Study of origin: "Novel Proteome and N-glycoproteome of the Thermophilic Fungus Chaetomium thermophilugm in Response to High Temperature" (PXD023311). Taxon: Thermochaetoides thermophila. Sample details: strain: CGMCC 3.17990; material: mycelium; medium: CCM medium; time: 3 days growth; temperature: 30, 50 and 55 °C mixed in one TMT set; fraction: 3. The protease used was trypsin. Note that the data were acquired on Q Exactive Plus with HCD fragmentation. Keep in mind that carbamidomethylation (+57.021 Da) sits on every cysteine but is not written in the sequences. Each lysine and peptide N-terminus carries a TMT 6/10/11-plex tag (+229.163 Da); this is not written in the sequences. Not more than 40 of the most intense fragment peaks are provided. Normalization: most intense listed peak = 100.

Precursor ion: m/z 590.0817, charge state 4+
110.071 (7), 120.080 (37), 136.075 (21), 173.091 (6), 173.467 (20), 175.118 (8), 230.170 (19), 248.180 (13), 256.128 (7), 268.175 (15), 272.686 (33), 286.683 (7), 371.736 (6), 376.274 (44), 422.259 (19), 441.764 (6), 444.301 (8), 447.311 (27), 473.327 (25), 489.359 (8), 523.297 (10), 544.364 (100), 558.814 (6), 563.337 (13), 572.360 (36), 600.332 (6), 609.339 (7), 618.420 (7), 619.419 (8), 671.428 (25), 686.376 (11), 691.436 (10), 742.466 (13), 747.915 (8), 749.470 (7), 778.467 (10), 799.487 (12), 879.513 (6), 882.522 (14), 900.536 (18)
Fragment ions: 376.274 y_1 | 447.311 y_2 | 544.364 y_3 | 272.686 y_3++ | 691.436 y_4 | 778.467 y_5 | 879.513 y_6 | 444.301 b_2 | 572.360 b_3 | 671.428 b_4 | 742.466 b_5 | 799.487 b_6 | 900.536 b_7 | 882.522 b_7-H2O | 173.091 int. AT | 120.080 imm(F) | 136.075 imm(Y) | 230.170 intact tag
Best hit: TLQVAGTYATATATSFPAK
P(correct): 99%
Alternatives: none found
Mods: only the fixed ones; Molecular formula: C101[13C]8H175N23[15N]2O32; Precursor mass error: -2.8 ppm; Share of listed intensity explained: 66%; Bonds covered: 12 of 18; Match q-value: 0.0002; Organism: Chaetomium thermophilum; Observed mass: 2356.298 Da; Stretches of unproven order: T1-L2, Y8-A13